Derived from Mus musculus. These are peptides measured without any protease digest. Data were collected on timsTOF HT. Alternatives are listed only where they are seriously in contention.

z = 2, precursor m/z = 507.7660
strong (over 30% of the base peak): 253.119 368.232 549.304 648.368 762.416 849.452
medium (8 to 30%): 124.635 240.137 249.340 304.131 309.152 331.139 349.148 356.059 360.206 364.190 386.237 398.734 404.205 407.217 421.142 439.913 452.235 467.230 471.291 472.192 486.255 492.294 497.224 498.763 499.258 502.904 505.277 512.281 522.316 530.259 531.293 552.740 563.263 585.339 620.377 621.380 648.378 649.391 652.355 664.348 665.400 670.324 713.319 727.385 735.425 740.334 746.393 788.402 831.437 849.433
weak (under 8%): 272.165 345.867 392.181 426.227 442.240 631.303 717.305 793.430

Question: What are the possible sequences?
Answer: KGVTYVNSF
Confidence in the match: almost certain, 99%

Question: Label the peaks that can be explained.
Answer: y2 at 253.119; y3-H2O at 349.148; internal VTY at 364.190; b4-H2O at 368.232; b4 at 386.237; parent-H2O(2+) at 498.763; parent-NH3(2+) at 499.258; b5-H2O at 531.293; b5 at 549.304; a6 at 620.377; b6 at 648.368; y6-NH3 at 713.319; b7 at 762.416; b8-H2O at 831.437; b8 at 849.452

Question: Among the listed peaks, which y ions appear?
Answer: y2.

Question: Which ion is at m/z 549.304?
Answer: The identity of the m/z 549.304 peak is b5: the first 5 residues (KGVTY), charge 1+.